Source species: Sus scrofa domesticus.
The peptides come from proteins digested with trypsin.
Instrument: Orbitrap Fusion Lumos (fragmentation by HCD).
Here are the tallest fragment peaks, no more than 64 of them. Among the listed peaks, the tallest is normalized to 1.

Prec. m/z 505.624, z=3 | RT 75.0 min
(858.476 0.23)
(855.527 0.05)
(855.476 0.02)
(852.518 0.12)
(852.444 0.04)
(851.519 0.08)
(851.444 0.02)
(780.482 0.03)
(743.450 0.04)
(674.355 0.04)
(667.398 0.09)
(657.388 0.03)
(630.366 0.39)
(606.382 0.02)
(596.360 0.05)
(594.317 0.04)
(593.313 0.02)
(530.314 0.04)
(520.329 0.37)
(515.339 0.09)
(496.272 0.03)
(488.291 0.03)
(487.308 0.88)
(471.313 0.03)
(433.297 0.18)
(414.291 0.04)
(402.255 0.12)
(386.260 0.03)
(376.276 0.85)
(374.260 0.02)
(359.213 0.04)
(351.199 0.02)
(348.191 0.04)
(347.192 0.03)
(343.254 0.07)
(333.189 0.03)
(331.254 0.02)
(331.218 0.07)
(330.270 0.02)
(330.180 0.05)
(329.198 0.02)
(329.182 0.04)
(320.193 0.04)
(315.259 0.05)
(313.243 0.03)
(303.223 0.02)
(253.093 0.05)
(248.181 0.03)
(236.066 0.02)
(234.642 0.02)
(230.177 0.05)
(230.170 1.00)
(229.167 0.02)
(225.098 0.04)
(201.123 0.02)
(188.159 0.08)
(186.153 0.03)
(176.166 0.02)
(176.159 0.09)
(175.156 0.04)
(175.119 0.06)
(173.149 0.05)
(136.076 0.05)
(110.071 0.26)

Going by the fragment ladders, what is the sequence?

Precursor neutral mass is 1513.850 Da (m/z 505.624, charge state 3+).

Starting from water plus a proton (19.018), the y series reads from the C-terminus:
y1 376.276: +357.258 = K(+229.16)
y2 433.297: +57.021 = G
y3 520.329: +87.032 = S
y4 657.388: +137.059 = H
Interval from the last y ion to the full peptide (MH+): 857.47 = a gap that this step does not resolve

b ions in order from the N-terminus, measured from a proton (1.007):
b1 331.218: +330.211 = T with the terminal +229.16
b2 402.255: +71.037 = A
b3 515.339: +113.084 = L/I
b4 630.366: +115.027 = D
b5 743.450: +113.084 = L/I
b6 858.476: +115.026 = D

For the matched peptide, [TMT6plex]-TALDLDHSGK[TMT6plex], the calculated mass is 1513.851 Da. Telling L from I takes more than these masses.

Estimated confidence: 99%
Peaks accounted for:
376.276,y1
433.297,y2
520.329,y3
657.388,y4
329.198,y4 2+
331.218,b1
402.255,b2
515.339,b3
630.366,b4
743.450,b5
858.476,b6
320.193,y4-H2O 2+
303.223,a1
374.260,a2
225.098,internal HS
253.093,internal DH
110.071,H immonium
230.170,intact tag